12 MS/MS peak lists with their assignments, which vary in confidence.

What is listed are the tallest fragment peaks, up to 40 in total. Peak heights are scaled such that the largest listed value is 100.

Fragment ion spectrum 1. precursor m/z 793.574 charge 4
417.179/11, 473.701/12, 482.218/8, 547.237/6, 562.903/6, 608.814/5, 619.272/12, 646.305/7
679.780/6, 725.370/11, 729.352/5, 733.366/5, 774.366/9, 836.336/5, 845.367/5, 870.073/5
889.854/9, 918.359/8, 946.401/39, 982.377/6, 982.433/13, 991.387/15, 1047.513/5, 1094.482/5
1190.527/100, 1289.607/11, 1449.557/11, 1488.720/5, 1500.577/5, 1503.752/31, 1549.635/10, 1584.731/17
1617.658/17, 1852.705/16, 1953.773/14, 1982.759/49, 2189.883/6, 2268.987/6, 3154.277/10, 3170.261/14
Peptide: GTHWHPEHFC(+57.02)C(+57.02)VSC(+57.02)GEPFGDEGFHER
Confidence: very likely, 90%
Alternatives: none
Protein match: Transforming growth factor beta-1-induced transcript 1 protein (TGFB1I1, O43294)
Organism: Homo sapiens
Measured neutral mass: 3170.267 Da
Termini: one end was not made by the enzyme
Peak identities: 417.18 (internal PFGD), 473.70 (y8++), 482.22 (b4+), 547.24 (y9++), 619.27 (b5+), 679.78 (y12-H2O++), 774.37 (y6+), 845.37 (b7+), 946.40 (y8+), 982.38 (b16-H2O++), 982.43 (b8+), 991.39 (b16++), 1190.53 (y10+), 1449.56 (b11+), 1617.66 (b13-H2O+), 1852.71 (b15+), 2189.88 (y18+)

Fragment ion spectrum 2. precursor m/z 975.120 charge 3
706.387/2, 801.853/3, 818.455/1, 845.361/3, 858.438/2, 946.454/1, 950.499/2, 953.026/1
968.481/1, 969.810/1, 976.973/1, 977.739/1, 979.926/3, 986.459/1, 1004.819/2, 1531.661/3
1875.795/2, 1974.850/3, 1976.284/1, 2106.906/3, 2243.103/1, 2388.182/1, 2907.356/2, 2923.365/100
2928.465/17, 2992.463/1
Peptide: C(+119.00)ELAFLHTSHC(+57.02)LASGEVMISSLGDVK
Confidence: long shot, 35%
Alternatives: none
Measured neutral mass: 2922.338 Da
Peak identities: 801.85 (b13++), 818.46 (y8+), 845.36 (b14++), 1531.66 (b12+), 1875.80 (b16+), 1974.85 (b17+), 2388.18 (y22+), 2923.37 (prec+)

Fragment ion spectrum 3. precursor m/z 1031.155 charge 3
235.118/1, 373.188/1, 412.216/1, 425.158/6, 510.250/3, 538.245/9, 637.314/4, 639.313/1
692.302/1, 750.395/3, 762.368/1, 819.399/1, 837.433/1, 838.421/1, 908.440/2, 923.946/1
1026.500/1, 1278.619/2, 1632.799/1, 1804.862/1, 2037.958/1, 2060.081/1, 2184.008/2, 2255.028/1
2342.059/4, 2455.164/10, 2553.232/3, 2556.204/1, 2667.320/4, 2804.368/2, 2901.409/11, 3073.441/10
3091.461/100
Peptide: CSPHLVLSALTSDNHGATYAFSGTHYWR
Confidence: very likely, 90%
Alternatives: none
Protein match: Hemopexin (HPX, P02790)
Organism: Homo sapiens
Measured neutral mass: 3090.443 Da
Peak identities: 425.16 (b4+), 510.25 (a5+), 538.25 (b5+), 637.31 (b6+), 750.40 (b7+), 762.37 (y5+), 819.40 (y6+), 837.43 (b8+), 1632.80 (b16+), 1804.86 (b18+), 2184.01 (y19+), 2255.03 (y20+), 2342.06 (y21+), 2455.16 (y22+), 2667.32 (y24+), 2804.37 (y25+), 2901.41 (y26+), 3091.46 (prec+)

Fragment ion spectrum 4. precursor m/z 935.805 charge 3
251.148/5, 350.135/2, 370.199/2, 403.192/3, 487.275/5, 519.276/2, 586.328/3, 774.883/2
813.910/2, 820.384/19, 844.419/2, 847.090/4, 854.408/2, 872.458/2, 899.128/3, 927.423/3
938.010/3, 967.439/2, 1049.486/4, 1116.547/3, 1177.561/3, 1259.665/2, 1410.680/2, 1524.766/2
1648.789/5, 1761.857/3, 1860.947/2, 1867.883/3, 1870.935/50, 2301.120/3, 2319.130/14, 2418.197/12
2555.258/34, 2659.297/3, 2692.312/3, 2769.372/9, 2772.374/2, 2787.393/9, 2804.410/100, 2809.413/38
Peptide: LHHVSSLAWLDEHTLVTTSHDASVK with a sodium ion in place of a proton (+21.982 Da); the site is not settled
Confidence: very likely, 90%
Alternatives: none
Protein match: WD repeat-containing protein 1 (WDR1, O75083)
Organism: Homo sapiens
Measured neutral mass: 2804.393 Da
Peak identities: 251.15 (b2+), 370.20 (b3-H2O+), 487.28 (b4+), 519.28 (y5+), 844.42 (y8+), 1116.55 (y20++), 1410.68 (b12+), 1524.77 (y14+), 1648.79 (b14+), 1761.86 (b15+), 1860.95 (b16+), 2301.12 (y21-H2O+), 2319.13 (y21+), 2418.20 (y22+), 2555.26 (y23+), 2659.30 (b24+), 2692.31 (y24+)

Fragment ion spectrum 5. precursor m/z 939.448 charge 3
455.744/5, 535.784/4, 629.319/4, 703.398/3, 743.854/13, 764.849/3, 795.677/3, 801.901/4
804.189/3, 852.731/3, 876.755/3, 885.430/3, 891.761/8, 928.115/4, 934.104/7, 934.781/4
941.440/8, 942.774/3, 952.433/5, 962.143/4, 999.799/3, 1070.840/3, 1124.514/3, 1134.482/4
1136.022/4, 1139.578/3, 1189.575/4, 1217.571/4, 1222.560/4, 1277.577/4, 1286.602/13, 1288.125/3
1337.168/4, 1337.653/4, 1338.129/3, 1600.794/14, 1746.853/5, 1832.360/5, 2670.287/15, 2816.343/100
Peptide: YGVKPHDIFEANDLFENTNHTQVQ
Confidence: very likely, 90%
Alternatives: none
Protein match: Calponin-1 (CNN1, P51911)
Organism: Homo sapiens
Measured neutral mass: 2815.322 Da
Termini: one end was not made by the enzyme
Peak identities: 455.74 (b8++), 629.32 (b11++), 743.85 (b13++), 941.44 (y8+), 1277.58 (b22-NH3++), 1746.85 (b15+), 2670.29 (b23+), 2816.34 (prec+)

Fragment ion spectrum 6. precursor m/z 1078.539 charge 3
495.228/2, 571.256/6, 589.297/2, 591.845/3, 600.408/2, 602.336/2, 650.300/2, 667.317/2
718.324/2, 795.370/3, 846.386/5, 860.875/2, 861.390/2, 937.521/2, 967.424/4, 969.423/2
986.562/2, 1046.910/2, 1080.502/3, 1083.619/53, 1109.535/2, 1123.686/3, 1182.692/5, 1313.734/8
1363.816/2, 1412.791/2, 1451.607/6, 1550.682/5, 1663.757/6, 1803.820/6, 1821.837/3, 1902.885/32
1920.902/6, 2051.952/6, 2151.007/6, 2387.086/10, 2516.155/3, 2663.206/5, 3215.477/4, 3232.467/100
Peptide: VTYMTAQGDPEEEVIGTVMVPGSQNNLLLK
Confidence: very likely, 90%
Alternatives: none
Protein match: Collagen alpha-1(XIV) chain (COL14A1, Q05707)
Organism: Homo sapiens
Measured neutral mass: 3232.595 Da
Peak identities: 495.23 (b4+), 591.85 (y11++), 600.41 (y5+), 667.32 (b6+), 795.37 (b7+), 967.42 (b9+), 986.56 (y9+), 1083.62 (y10+), 1182.69 (y11+), 1313.73 (y12+), 1412.79 (y13+), 1451.61 (b13+), 1550.68 (b14+), 1663.76 (b15+), 1803.82 (b17-H2O+), 1821.84 (b17+), 1902.89 (b18-H2O+), 1920.90 (b18+), 2051.95 (b19+), 2151.01 (b20+)

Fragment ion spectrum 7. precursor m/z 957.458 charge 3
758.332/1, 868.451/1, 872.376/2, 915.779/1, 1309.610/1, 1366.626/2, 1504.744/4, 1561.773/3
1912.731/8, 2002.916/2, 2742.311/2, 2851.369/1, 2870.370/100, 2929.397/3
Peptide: GAP(+15.99)GEKGEGGP(+15.99)P(+15.99)GVAGPP(+15.99)GGSGPAGPP(+15.99)GP(+15.99)QGVK
Confidence: long shot, 15%
Alternatives: GAP(+15.99)GEKGEGGP(+15.99)P(+15.99)GVAGPP(+15.99)GGSGPAGP(+15.99)P(+15.99)GPQGVK (long shot, 15%)
Same sequence; the site is what is uncertain.
Measured neutral mass: 2869.352 Da
Peak identities (top candidate): 868.45 (y9+), 1309.61 (b15+), 1366.63 (b16+), 1504.74 (y17+), 1561.77 (y18+), 2002.92 (b24+), 2742.31 (y31+), 2870.37 (prec+)

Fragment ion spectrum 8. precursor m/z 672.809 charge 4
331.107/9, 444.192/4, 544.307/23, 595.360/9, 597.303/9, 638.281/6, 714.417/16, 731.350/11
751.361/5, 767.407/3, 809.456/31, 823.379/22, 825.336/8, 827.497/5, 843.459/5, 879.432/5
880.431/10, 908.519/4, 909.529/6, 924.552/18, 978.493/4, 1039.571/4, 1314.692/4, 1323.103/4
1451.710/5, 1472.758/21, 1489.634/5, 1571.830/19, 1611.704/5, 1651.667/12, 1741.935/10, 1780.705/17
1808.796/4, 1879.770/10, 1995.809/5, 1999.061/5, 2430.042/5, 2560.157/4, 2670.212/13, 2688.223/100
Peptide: LVRPEVDVMC(+57.02)TAFHDNEETFLK, carrying a calcium ion in place of two protons (+37.947 Da) at an undetermined site
Confidence: toss-up, 40%
Alternatives: none
Measured neutral mass: 2687.207 Da
Peak identities: 595.36 (b5+), 751.36 (b13-NH3++), 809.46 (b7+), 825.34 (y13++), 880.43 (y7+), 908.52 (b8+), 1039.57 (b9+), 1489.63 (y12+), 1780.71 (y14+), 1808.80 (b15+), 1879.77 (y15+), 2688.22 (prec+)

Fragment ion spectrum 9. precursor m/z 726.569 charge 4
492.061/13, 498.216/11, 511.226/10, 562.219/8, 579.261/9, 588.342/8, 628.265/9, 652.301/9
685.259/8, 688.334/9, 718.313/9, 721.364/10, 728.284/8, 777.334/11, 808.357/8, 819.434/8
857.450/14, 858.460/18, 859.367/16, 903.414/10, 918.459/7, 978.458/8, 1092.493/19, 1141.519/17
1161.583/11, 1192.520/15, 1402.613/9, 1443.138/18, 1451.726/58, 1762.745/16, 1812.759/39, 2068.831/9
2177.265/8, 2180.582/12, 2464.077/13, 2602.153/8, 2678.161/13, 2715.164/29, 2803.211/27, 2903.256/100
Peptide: TSGGHAEHEGKPYC(+57.02)NHPC(+57.02)YAAMFGPK
Confidence: likely, 80%
Alternatives: none
Measured neutral mass: 2902.247 Da
Peak identities: 511.23 (b6+), 721.36 (y7+), 777.33 (b8+), 1141.52 (y10+), 1762.75 (b16+), 1812.76 (y15+), 2464.08 (y21+), 2715.16 (y24+), 2903.26 (prec+)

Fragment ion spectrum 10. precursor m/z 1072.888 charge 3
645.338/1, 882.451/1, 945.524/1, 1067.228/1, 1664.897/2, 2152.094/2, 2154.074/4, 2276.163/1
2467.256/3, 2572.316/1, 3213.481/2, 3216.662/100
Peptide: AHLESLVASRPS(+79.97)PQPLAETPIPSLPEFPR
Confidence: long shot, 30%
Alternatives: AHLESLVAS(+79.97)RPSPQPLAETPIPSLPEFPR (long shot, 10%); AHLES(+79.97)LVASRPSPQPLAETPIPSLPEFPR (long shot, 10%); AHLESLVASRPSPQPLAET(+79.97)PIPSLPEFPR (long shot, 5%)
Same sequence; the site is what is uncertain.
Measured neutral mass: 3215.642 Da
Peak identities (top candidate): 645.34 (y5+), 882.45 (b16++), 1067.23 (prec-NH3+++), 2467.26 (y22+), 2572.32 (b24+), 3216.66 (prec+)

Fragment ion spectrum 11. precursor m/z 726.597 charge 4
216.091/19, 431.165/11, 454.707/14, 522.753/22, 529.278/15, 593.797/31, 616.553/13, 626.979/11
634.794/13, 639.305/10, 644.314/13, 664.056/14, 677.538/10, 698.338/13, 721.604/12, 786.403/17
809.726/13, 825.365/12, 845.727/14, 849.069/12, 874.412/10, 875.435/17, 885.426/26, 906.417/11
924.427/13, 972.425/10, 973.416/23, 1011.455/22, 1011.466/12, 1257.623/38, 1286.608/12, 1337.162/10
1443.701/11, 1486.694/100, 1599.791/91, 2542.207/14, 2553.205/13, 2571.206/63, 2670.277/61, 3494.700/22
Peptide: YGVKPHDIFEANDLFENTNHTQVQS
Confidence: very likely, 85%
Alternatives: none
Protein match: Calponin-1 (CNN1, P51911)
Organism: Homo sapiens
Measured neutral mass: 2902.359 Da
Termini: one end was not made by the enzyme
Peak identities: 529.28 (b9++), 593.80 (b10++), 1011.46 (y9-NH3+), 1257.62 (b11+), 1486.69 (b13+), 1599.79 (b14+), 2553.21 (b22-H2O+), 2571.21 (b22+), 2670.28 (b23+)

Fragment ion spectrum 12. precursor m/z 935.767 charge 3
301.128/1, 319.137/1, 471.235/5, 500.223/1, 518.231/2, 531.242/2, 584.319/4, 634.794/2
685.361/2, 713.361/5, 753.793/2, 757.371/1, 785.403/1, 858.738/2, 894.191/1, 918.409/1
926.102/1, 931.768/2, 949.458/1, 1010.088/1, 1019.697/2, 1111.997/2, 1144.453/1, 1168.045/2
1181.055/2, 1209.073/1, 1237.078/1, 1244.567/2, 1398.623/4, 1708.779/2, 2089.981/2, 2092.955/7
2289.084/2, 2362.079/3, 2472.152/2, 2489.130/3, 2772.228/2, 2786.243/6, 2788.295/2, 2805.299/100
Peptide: SFVHLEPMSHELPC(+57.02)GHTQTVQAHY
Confidence: very likely, 90%
Alternatives: none
Protein match: Alpha-2-macroglobulin (A2M, P01023)
Organism: Homo sapiens
Measured neutral mass: 2804.279 Da
Termini: one end was not made by the enzyme
Peak identities: 301.13 (y2-H2O+), 319.14 (y2+), 471.24 (b4+), 500.22 (y4-H2O+), 518.23 (y4+), 584.32 (b5+), 713.36 (b6+), 1168.05 (y20++), 1398.62 (y12+), 2092.96 (y18+), 2472.15 (y21+), 2805.30 (prec+)

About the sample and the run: Source organism: Homo sapiens. Digestion enzyme: trypsin. The data come from timsTOF Pro. Charge deconvolution was applied to those fragments whose charge was readable.